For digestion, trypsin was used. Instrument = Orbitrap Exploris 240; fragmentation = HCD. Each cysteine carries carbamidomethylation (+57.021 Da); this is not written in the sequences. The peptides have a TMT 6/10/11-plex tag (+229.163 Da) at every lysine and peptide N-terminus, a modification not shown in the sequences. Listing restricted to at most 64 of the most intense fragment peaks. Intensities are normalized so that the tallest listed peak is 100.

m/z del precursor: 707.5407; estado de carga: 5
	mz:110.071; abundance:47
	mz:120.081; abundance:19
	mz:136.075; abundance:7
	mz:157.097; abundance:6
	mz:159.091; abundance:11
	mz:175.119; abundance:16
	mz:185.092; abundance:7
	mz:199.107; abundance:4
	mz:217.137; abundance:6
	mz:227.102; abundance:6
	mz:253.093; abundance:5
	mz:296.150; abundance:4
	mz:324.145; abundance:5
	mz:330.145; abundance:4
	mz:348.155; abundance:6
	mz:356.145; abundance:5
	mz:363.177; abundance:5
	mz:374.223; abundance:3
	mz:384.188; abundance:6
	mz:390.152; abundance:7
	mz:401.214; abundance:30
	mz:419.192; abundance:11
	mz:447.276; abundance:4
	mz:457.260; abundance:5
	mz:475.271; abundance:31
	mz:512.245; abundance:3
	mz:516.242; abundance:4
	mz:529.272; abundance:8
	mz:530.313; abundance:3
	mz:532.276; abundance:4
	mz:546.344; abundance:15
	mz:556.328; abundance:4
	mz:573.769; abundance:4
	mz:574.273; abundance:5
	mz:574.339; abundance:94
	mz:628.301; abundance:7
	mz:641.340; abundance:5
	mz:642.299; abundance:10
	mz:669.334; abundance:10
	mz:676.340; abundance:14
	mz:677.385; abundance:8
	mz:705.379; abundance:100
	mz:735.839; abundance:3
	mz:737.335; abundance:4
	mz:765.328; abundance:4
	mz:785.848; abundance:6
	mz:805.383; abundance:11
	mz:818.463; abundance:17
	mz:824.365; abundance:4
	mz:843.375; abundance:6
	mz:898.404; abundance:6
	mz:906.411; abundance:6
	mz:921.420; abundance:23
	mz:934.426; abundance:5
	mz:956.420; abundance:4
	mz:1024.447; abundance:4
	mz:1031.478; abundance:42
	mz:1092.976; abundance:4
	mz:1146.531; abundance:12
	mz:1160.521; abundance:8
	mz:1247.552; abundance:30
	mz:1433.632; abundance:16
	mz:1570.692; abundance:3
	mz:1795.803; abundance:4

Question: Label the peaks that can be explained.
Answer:
705.379,b5
574.339,b4
110.071,imm. H
1031.478,y8
475.271,b3
401.214,y3
1247.552,y10
120.081,imm. F
818.463,b6
1433.632,y11
175.119,y1
546.344,a4
676.340,y5
159.091,imm. W
805.383,y6
419.192,int(STVM)
669.334,int(PSYALH)
677.385,a5
1160.521,y9
529.272,y4
185.092,int(PS)
390.152,int(HHD)
136.075,imm. Y
898.404,y14^2
348.155,int(PSY)
227.102,int(EP)
785.848,y12^2
157.097,int(PS-CO)
384.188,y3-NH3
363.177,int(PQH)
356.145,int(EPE)
934.426,y7
457.260,b3-H2O
253.093,int(HD)
324.145,int(HW)
330.145,int(PSY-H2O)
1024.447,y16^2
556.328,b4-H2O
765.328,int(PQHWSE)
1092.976,y17^2
532.276,int(PSYAL)
516.242,y8^2
1795.803,y14
199.107,int(EP-CO)
447.276,a3
296.150,int(HW-CO)
374.223,b2
512.245,y4-NH3
1570.692,y12

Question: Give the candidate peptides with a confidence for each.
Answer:
1. GSTVMIPSYALHHDPQHWSEPEEFQPER	confident, 99%

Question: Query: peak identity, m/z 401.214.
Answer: It is y3 at m/z 401.214: the last 3 residues (PER), charge 1+.

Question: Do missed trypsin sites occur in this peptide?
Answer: No missed cleavages.

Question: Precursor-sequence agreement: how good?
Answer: Theoretical m/z 707.5407; mass error 0.0 ppm.